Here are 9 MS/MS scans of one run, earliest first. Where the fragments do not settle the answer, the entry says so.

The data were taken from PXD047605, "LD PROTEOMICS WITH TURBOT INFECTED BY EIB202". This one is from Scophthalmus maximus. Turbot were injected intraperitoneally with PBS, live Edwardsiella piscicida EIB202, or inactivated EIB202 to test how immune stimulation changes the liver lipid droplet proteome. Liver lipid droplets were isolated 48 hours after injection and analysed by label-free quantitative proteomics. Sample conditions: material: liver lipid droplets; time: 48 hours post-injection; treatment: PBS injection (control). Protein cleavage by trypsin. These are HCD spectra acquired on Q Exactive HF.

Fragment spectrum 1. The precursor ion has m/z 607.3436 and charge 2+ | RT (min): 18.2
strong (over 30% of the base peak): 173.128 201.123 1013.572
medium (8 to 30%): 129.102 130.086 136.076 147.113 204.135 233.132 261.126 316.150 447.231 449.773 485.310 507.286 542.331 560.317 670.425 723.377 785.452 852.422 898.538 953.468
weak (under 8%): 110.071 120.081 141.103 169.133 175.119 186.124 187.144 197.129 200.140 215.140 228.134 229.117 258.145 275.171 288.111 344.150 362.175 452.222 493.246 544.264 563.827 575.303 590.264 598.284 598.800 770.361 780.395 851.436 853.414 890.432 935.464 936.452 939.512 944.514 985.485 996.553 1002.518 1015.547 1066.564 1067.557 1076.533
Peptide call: SIDLDK(+57.02)PLQK
P(correct): 70%
Competing matches: none of these, probability 30%
Matched peaks: 147.113: y1; 275.171: y2; 485.310: y4; 670.425: y5; 785.452: y6; 898.538: y7; 449.773: y7²⁺; 1013.572: y8; 507.286: y8²⁺; 563.827: y9²⁺; 201.123: b2; 316.150: b3; 544.264: b5; 939.512: b8; 129.102: y1-H2O; 130.086: y1-NH3; 258.145: y2-NH3; 173.128: a2; 229.117: int ID

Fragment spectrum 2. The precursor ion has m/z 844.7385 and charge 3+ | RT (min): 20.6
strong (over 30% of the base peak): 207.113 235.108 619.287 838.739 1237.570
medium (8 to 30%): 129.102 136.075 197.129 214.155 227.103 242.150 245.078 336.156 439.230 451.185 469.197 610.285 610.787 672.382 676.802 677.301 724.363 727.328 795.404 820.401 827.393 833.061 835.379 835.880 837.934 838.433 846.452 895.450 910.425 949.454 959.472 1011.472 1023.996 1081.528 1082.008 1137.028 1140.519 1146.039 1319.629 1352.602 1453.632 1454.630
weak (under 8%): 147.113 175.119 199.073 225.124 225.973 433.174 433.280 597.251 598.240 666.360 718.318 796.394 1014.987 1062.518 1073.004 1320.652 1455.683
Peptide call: QLEDEQN(+0.98)NLKEQLEEEESAKK
P(correct): 80%
Competing matches: QLEDEQNN(+0.98)LKEQLEEEESAKK, probability 20%
Matched peaks for the first candidate: 147.113: y1; 433.280: y4; 820.401: y7; 949.454: y8; 1062.518: y9; 1319.629: y11; 724.363: y12²⁺; 837.934: y14²⁺; 895.450: y15²⁺; 959.472: y16²⁺; 1023.996: y17²⁺; 1081.528: y18²⁺; 1146.039: y19²⁺; 242.150: b2; 129.102: y1-H2O; 1014.987: y17-H2O²⁺; 1073.004: y18-NH3²⁺; 1137.028: y19-H2O²⁺; 225.124: b2-NH3; 469.197: b4-NH3; 597.251: b5-H2O; 598.240: b5-NH3; 1453.632: b12-NH3; 727.328: b12-NH3²⁺; 214.155: a2; 838.739: parent-H2O³⁺; 838.433: y14²⁺+i; 1454.630: b12-NH3+i

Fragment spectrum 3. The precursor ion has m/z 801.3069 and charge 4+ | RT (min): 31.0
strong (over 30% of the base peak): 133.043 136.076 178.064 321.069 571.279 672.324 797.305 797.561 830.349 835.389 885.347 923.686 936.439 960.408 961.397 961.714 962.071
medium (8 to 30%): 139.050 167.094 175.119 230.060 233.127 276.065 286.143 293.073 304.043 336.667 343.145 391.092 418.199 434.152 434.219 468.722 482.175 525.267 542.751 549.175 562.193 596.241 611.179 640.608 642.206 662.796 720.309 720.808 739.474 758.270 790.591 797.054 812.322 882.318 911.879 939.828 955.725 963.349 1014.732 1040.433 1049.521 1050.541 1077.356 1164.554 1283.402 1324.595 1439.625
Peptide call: C(+57.02)C(+57.02)LDGYH(+57.02)C(+57.02)C(+57.02)PYGYDC(+57.02)DLTYTHC(+57.02)VR
P(correct): 65%
Competing matches: none of these, probability 35%
Matched peaks: 175.119: y1; 434.219: y3; 571.279: y4; 286.143: y4²⁺; 672.324: y5; 336.667: y5²⁺; 835.389: y6; 418.199: y6²⁺; 936.439: y7; 468.722: y7²⁺; 1049.521: y8; 525.267: y8²⁺; 1164.554: y9; 1324.595: y10; 662.796: y10²⁺; 1439.625: y11; 720.309: y11²⁺; 830.349: y13²⁺; 911.879: y14²⁺; 960.408: y15²⁺; 640.608: y15³⁺; 1040.433: y16²⁺; 885.347: y20³⁺; 961.397: y22³⁺; 1014.732: y23³⁺; 321.069: b2; 434.152: b3; 549.175: b4; 963.349: b7; 482.175: b7²⁺; 562.193: b8²⁺; 1283.402: b9; 642.206: b9²⁺; 882.318: b13²⁺; 939.828: b14²⁺; 1077.356: b16²⁺; 923.686: b21³⁺; 133.043: a1; 293.073: a2; 797.054: parent-NH3⁴⁺; 276.065: int DC(+57.02); 391.092: int DC(+57.02)D; 596.241: int PYGYD; 136.076: imm. Y; 720.808: y11²⁺+i; 797.305: parent-NH3⁴⁺+i; 797.561: parent-NH3⁴⁺+2i

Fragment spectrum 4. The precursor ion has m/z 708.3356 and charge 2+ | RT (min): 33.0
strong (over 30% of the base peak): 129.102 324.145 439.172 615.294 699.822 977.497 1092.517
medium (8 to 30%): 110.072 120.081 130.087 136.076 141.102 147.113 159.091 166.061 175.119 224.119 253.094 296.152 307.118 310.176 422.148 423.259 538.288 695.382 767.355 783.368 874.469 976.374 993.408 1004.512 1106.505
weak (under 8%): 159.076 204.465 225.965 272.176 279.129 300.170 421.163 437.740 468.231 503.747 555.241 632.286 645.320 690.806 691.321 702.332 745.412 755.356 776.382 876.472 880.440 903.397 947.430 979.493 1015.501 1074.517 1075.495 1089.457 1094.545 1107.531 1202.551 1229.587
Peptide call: WHDPLNDDLYK
P(correct): 99%
Molecular formula: C65H90N16O20
Matched peaks: 147.113: y1; 310.176: y2; 423.259: y3; 538.288: y4; 767.355: y6; 880.440: y7; 977.497: y8; 1092.517: y9; 1229.587: y10; 615.294: y10²⁺; 324.145: b2; 439.172: b3; 993.408: b8; 129.102: y1-H2O; 130.087: y1-NH3; 1074.517: y9-H2O; 1075.495: y9-NH3; 421.163: b3-H2O; 976.374: b8-NH3; 1089.457: b9-NH3; 296.152: a2; 699.822: parent-NH3²⁺; 253.094: int HD; 555.241: int PLNDD; 110.072: imm. H; 136.076: imm. Y; 159.091: imm. W

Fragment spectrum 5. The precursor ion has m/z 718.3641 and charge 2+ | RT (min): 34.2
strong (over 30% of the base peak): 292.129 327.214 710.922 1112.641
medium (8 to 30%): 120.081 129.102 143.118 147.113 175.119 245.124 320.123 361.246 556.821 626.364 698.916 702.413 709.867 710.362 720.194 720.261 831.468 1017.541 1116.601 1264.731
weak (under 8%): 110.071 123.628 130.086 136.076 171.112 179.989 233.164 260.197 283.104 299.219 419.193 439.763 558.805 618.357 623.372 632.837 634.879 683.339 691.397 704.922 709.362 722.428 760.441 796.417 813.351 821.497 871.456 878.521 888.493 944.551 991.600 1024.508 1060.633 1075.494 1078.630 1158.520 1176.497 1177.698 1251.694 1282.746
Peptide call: (+57.02)-DFVEQHYVTLK
P(correct): 35%
Competing matches: D(+57.02)FVEQHYVTLK, probability 25%; none of these, probability 40%
Matched peaks for the first candidate: 147.113: y1; 260.197: y2; 361.246: y3; 623.372: y5; 760.441: y6; 888.493: y7; 1017.541: y8; 1116.601: y9; 558.805: y9²⁺; 320.123: b2; 419.193: b3; 813.351: b6; 1075.494: b8; 129.102: y1-H2O; 130.086: y1-NH3; 871.456: y7-NH3; 1158.520: b9-H2O; 292.129: a2; 709.362: parent-H2O²⁺; 110.071: imm. H; 120.081: imm. F; 136.076: imm. Y; 709.867: parent-H2O²⁺+i

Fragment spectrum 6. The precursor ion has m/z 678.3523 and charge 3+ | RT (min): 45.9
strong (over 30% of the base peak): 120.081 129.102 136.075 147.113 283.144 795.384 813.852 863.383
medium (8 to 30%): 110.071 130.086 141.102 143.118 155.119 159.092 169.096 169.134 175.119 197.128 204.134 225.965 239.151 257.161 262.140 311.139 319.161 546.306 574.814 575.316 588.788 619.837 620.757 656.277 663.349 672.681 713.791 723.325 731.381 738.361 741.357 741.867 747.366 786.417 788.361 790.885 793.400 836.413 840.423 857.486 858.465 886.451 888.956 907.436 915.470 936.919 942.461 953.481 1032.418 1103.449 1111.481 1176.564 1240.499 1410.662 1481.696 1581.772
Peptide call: KGAPVVASFPHFYLAE(+57.02)DK
P(correct): 40%
Competing matches: KGAPVVASFPHFYLAED(+57.02)K, probability 10%; KGAPVVASFPH(+57.02)FYLAEDK, probability 5%; none of these, probability 45%
Matched peaks for the first candidate: 147.113: y1; 262.140: y2; 795.384: y6; 942.461: y7; 1176.564: y9; 588.788: y9²⁺; 1410.662: y11; 1481.696: y12; 741.357: y12²⁺; 790.885: y13²⁺; 840.423: y14²⁺; 888.956: y15²⁺; 257.161: b3; 857.486: b9; 546.306: b11²⁺; 619.837: b12²⁺; 886.451: b16²⁺; 129.102: y1-H2O; 130.086: y1-NH3; 915.470: y16-H2O²⁺; 169.096: b2-NH3; 239.151: b3-H2O; 120.081: b3-H2O²⁺; 672.681: parent-NH3³⁺; 169.134: int PV-CO; 197.128: int PV; 283.144: int FY-CO; 311.139: int FY; 110.071: imm. H; 136.075: imm. Y

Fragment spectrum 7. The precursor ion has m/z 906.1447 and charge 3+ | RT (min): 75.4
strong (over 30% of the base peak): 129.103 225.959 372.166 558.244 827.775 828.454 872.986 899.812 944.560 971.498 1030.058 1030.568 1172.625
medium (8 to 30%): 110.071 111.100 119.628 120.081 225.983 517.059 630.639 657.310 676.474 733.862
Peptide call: YAHWVVSQPPDSYLKPLMTELLK with an M+1 precursor
P(correct): 60%
Competing matches: none of these, probability 40%
Matched peaks: 944.560: y8; 872.986: y15²⁺; 1030.058: y18²⁺; 1172.625: y20²⁺; 827.775: y21³⁺; 372.166: b3; 558.244: b4; 657.310: b5; 129.103: y1-H2O; 899.812: parent-H2O³⁺; 110.071: imm. H; 1030.568: y18²⁺+i

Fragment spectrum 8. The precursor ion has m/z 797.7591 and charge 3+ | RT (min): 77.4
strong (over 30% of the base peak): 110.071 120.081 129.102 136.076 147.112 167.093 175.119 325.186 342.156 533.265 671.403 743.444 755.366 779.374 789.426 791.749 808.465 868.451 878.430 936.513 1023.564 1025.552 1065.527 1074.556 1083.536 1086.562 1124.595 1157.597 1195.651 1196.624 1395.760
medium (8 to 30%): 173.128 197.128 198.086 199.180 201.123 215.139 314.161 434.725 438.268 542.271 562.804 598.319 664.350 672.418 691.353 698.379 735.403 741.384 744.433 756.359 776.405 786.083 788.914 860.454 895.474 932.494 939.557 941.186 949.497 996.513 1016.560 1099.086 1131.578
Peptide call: H(+57.02)FWNLIQSLATSQHGLLSGPK
P(correct): 80%
Competing matches: (+57.02)-HFWNLIQSLATSQHGLLSGPK, probability 10%
Matched peaks for the first candidate: 147.112: y1; 671.403: y7; 808.465: y8; 936.513: y9; 1023.564: y10; 1124.595: y11; 562.804: y11²⁺; 1195.651: y12; 598.319: y12²⁺; 1395.760: y14; 698.379: y14²⁺; 1025.552: y19²⁺; 1099.086: y20²⁺; 342.156: b2; 755.366: b5; 868.451: b6; 434.725: b6²⁺; 996.513: b7; 1083.536: b8; 542.271: b8²⁺; 1196.624: b9; 1074.556: b19²⁺; 129.102: y1-H2O; 1016.560: y19-H2O²⁺; 1065.527: b8-H2O; 533.265: b8-H2O²⁺; 167.093: a1; 314.161: a2; 791.749: parent-H2O³⁺; 173.128: int SL-CO; 201.123: int SL; 110.071: imm. H; 120.081: imm. F

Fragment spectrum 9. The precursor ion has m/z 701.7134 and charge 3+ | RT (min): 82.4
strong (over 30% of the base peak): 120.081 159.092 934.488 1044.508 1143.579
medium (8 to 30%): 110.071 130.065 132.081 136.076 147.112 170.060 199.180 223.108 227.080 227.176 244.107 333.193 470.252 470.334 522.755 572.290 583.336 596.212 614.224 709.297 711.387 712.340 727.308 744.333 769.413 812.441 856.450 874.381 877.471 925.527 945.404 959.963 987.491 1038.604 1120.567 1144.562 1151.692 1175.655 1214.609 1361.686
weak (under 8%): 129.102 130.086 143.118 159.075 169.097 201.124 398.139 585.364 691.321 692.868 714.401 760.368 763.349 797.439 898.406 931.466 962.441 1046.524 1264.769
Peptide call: SYM(+15.99)IDNVILLITGTLHQR
P(correct): 90%
Molecular formula: C93H155N25O28S
Matched peaks: 711.387: y6; 812.441: y7; 925.527: y8; 1038.604: y9; 1151.692: y10; 1264.769: y11; 398.139: b3; 223.108: a2; 110.071: imm. H; 136.076: imm. Y